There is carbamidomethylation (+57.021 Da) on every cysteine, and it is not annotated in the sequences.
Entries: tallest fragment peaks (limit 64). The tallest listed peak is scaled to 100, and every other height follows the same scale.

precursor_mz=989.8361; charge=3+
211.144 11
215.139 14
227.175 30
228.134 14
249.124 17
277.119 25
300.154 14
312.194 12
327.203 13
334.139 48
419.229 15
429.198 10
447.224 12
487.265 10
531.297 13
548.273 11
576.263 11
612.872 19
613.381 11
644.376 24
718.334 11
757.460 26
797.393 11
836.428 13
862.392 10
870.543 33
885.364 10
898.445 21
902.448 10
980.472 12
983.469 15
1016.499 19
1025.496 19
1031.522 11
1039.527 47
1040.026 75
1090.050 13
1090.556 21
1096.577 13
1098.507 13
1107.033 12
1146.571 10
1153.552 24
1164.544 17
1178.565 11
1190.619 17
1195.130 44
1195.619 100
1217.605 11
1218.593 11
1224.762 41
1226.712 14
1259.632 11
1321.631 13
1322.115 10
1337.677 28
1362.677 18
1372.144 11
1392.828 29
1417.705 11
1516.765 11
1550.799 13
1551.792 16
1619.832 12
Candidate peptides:
1. LIVSNLDYGVTDSDIHELFSEFGQLR (very likely)
Mods: none; Formula: C133H203N33O44; Monoisotopic mass: 2966.4662 Da; Backbone bonds with an ion: 8 of 25; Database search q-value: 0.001; Protein: RRM domain-containing protein (A0A7M7QMZ4); Species: Nasonia vitripennis; Measured neutral mass: 2966.486 Da
Peak annotations: y7 = 836.43 | y9 = 1096.58 | y11 = 1362.68 | y18++ = 1025.50 | y19++ = 1107.03 | y20++ = 1164.54 | y23++ = 1321.63 | b2 = 227.18 | y18-H2O++ = 1016.50 | y19-NH3++ = 1098.51

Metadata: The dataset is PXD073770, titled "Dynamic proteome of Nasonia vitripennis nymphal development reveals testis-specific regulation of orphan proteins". The biological source of the sample is Nasonia vitripennis. Proteolytic enzyme: trypsin. Analysis was carried out on Q Exactive HF.